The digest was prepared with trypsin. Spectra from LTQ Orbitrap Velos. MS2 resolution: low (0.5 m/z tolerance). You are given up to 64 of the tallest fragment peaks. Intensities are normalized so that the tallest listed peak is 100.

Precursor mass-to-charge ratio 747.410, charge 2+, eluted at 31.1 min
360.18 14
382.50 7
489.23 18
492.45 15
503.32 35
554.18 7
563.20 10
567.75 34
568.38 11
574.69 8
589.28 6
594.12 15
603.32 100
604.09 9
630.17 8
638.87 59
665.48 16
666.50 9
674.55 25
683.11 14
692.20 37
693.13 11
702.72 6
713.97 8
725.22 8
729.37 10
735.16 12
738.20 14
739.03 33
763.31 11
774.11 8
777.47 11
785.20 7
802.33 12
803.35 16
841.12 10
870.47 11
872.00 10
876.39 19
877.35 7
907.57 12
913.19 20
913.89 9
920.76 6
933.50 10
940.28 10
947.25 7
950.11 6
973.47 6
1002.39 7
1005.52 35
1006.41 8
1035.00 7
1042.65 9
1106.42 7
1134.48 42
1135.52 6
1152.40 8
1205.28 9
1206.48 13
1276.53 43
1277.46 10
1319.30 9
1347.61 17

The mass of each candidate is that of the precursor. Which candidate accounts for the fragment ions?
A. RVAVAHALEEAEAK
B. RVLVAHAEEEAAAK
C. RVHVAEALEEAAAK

Option C, RVHVAEALEEAAAK.

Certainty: high, 99%
Matched peaks: {"y4": 360.18, "y5": 489.23, "y8": 802.33, "y10": 1002.39, "b5": 563.20, "b6": 692.20, "b7": 763.31, "b8": 876.39, "b9": 1005.52, "b9^2": 503.32, "b10": 1134.48, "b10^2": 567.75, "b11^2": 603.32, "b12": 1276.53, "b12^2": 638.87, "b13": 1347.61, "a10": 1106.42, "p-H2O^2": 738.20, "b6 M+1": 693.13, "b8 M+1": 877.35, "b9 M+1": 1006.41, "b10 M+1": 1135.52, "b12 M+1": 1277.46}